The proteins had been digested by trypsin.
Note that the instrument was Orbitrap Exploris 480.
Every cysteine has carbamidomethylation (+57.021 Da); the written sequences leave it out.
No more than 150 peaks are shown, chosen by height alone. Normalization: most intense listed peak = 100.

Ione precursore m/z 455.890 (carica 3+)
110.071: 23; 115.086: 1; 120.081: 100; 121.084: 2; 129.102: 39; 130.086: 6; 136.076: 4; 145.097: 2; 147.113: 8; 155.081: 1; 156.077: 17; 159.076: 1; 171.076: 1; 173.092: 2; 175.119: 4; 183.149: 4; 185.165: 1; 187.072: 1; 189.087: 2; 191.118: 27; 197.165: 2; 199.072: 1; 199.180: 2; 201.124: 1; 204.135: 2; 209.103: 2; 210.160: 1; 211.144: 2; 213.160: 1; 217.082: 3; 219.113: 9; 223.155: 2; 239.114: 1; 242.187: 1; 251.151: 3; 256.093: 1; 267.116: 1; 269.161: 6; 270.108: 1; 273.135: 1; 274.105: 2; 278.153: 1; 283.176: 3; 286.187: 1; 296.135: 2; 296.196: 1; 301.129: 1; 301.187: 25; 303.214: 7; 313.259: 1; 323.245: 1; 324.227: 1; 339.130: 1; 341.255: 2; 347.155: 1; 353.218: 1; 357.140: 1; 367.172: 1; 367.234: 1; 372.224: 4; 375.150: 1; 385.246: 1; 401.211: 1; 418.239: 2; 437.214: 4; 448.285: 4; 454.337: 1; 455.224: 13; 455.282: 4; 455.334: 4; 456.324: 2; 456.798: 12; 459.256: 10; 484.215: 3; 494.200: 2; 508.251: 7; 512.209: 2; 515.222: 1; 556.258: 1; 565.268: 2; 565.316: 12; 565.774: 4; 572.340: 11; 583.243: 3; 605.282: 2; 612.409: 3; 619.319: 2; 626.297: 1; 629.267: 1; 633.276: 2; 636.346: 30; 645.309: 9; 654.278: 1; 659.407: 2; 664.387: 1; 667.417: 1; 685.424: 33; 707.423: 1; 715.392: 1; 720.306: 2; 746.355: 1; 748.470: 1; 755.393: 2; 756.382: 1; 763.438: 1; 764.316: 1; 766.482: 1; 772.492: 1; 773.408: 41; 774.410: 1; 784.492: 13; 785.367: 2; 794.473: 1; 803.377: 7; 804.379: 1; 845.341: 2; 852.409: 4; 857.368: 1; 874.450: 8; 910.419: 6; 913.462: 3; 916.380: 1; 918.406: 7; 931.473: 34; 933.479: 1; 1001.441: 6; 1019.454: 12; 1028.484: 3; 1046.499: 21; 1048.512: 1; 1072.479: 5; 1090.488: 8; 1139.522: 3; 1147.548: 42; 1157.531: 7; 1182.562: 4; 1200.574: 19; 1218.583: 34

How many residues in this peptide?
12 residues in total.

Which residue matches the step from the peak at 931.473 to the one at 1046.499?
A gap of 115.026 fits aspartate (D), residue mass 115.027.

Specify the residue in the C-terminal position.
Lysine, symbol K.

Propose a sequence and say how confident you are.
- FATDGTHAFDRK [99%]

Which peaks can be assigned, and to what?
120.081 immonium F | 1147.548 y10 | 773.408 y6 | 129.102 y1-H2O | 931.473 y8 | 1218.583 y11 | 636.346 y5 | 191.118 a2 | 110.071 immonium H | 1046.499 y9 | 1200.574 y11-H2O | 219.113 b2 | 147.113 y1 | 874.450 y7 | 303.214 y2 | 130.086 y1-NH3 | 1028.484 y9-H2O | 217.082 int(TD) | 913.462 y8-H2O | 173.092 int(AT) | 418.239 y3 | 145.097 int(AT-CO) | 565.268 y10-H2O^2+ | 189.087 int(TD-CO) | 274.105 int(TDG) | 755.393 y6-H2O | 296.135 int(GTH) | 209.103 int(HA) | 121.084 immonium F isotope | 619.319 y5-NH3 | 159.076 int(GT) | 155.081 int(AT-H2O) | 199.072 int(TD-H2O) | 256.093 int(TDG-H2O) | 756.382 y6-NH3 | 367.172 int(GTHA) | 401.211 y3-NH3 | 239.114 int(TH) | 375.150 int(TDGT) | 286.187 y2-NH3 | 774.410 y6 isotope
Probably mixed in: KVIISAPGK, charge 2, m/z 456.80; its peaks: 204.135 y2 | 301.187 y3 | 341.255 b3 | 372.224 y4 | 454.337 b4 | 459.256 y5 | 572.340 y6 | 612.409 b6 | 685.424 y7 | 766.482 b8 | 784.492 y8